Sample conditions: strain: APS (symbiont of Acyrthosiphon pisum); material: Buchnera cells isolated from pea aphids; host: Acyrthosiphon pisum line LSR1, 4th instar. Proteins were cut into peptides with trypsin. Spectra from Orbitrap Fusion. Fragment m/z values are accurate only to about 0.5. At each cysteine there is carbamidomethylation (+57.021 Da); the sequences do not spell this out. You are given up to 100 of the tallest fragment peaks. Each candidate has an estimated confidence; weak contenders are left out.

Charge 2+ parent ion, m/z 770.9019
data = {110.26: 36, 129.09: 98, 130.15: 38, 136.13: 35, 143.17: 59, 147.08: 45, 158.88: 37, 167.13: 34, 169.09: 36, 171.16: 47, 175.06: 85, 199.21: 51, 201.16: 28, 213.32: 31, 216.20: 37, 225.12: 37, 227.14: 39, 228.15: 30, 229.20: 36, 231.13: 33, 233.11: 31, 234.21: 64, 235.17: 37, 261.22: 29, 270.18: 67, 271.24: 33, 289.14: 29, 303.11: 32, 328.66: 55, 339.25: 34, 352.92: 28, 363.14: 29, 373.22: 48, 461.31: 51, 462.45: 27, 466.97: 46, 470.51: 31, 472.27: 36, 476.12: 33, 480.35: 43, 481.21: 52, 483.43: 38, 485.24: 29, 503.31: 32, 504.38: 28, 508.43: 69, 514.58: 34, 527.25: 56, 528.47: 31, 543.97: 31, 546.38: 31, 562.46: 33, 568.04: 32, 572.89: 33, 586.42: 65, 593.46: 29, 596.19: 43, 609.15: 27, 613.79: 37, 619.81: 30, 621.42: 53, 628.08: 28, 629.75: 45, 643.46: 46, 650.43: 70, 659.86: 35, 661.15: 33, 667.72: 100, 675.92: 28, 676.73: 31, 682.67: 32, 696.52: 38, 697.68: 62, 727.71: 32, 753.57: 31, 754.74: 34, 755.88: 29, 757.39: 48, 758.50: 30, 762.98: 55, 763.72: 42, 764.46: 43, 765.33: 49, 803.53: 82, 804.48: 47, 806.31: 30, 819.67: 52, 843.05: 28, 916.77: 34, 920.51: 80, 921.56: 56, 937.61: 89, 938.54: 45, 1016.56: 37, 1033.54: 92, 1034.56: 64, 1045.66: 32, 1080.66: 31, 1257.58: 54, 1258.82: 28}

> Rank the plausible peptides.
GLISHITNEDNLSK [0.99]

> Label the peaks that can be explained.
147.08 is y1, 234.21 is y2, 461.31 is y4, 920.51 is y8, 1033.54 is y9, 1257.58 is y11, 171.16 is b2, 508.43 is b5, 621.42 is b6, 1080.66 is b10, 352.92 is b7-H2O++, 143.17 is a2, 593.46 is a6, 110.26 is H immonium, 921.56 is y8 13C, 1034.56 is y9 13C

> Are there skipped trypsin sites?
There are none.